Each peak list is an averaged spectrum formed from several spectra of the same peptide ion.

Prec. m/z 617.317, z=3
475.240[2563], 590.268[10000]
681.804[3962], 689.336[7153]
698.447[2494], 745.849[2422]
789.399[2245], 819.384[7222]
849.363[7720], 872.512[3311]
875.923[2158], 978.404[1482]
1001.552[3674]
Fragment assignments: 590.27 y5, 849.36 y7, 819.38 y14(2+), 689.34 y6, 681.80 y12(2+), 1001.55 b9, 872.51 b8, 475.24 y4, 698.45 b6, 745.85 y13(2+), 875.92 y15(2+), 978.40 y8
Match: VLFKPISSEC(+57.02)VDVDNK
How sure: 0.99
Modified residues: carbamidomethylation on C10 | Formula: C81H132N20O27S | Theoretical neutral mass: 1848.9292 Da

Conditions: Organism of origin: Zea mays. Ions fragmented via CID.